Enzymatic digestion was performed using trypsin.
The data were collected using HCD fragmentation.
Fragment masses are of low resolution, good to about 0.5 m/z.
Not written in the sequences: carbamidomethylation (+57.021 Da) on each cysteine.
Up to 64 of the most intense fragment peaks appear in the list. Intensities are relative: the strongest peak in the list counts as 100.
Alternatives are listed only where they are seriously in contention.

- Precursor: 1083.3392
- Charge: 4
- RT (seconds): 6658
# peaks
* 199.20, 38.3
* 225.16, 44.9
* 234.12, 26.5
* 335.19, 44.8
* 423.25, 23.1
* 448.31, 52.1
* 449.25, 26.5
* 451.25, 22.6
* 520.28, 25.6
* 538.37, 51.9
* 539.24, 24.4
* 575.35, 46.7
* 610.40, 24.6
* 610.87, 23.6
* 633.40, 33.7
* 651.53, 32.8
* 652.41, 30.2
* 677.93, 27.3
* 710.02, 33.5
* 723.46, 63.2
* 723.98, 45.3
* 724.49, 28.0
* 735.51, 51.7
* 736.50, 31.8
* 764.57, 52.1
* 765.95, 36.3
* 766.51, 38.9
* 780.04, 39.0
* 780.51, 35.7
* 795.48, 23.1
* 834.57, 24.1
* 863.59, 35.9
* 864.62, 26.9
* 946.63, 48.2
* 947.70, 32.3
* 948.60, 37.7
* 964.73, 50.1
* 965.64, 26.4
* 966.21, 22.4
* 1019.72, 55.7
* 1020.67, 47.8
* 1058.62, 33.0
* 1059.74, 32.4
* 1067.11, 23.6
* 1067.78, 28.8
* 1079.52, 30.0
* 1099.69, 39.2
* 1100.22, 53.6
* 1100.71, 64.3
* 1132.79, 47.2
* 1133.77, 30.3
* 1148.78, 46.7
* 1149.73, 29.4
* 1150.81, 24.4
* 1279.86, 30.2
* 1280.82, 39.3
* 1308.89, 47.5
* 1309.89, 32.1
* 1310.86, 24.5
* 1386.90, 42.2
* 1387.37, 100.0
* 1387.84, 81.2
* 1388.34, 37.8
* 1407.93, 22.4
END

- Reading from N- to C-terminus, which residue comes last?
  Residue: lysine (K).

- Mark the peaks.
  199.20	a2
234.12	y2
335.19	y3
423.25	a4 or b8-H2O(2+)
448.31	y4
451.25	b4
520.28	b5-H2O
538.37	b5
539.24	b5 iso1
651.53	b6
723.46	b13(2+)
735.51	y7
736.50	y7 iso1
764.57	b7
780.04	b14(2+)
834.57	y8
863.59	b8
948.60	y9
964.73	b9
965.64	b9 iso1
966.21	y18(2+)
1019.72	y10
1067.11	b19(2+) or b29(3+)
1099.69	y21(2+)
1132.79	y11
1133.77	y11 iso1
1148.78	b11
1149.73	b11 iso1
1279.86	y12
1308.89	b12
1309.89	b12 iso1
1386.90	y26(2+)
1407.93	y13

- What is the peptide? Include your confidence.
  1. LLSHSLLVTLACHLPNDFTPAVHASLDKFLANVSTVLTSK, probability 99%

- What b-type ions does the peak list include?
  b4, b5, b6, b7, b8, b9, b11, b12, b13 and b14.

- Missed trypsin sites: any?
  The number of missed sites is 1: after K28.

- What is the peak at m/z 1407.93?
  m/z 1407.93 is identified as y13, representing the last 13 residues (KFLANVSTVLTSK), charge 1+.